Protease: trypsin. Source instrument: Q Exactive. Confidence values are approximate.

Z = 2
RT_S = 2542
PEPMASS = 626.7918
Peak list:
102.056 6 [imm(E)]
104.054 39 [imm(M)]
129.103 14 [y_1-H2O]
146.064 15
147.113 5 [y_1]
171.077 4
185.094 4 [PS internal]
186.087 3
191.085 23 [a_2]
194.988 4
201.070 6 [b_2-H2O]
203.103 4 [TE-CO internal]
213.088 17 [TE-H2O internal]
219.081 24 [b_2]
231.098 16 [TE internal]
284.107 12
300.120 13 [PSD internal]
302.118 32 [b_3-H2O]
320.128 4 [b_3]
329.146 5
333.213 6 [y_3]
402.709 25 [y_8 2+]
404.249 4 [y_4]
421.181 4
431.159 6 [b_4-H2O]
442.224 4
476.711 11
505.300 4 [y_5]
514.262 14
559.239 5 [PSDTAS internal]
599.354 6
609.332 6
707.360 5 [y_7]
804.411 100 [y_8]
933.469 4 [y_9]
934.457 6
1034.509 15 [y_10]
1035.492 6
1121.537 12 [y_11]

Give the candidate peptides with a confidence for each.
MSTEPSDTASVK
How sure: near certain, 99%

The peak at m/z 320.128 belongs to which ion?
The annotation at m/z 320.128 is b_3, which stands for the first 3 residues (MST), charge 1+.

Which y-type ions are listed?
y1, y3, y4, y5, y7, y8, y9, y10 and y11.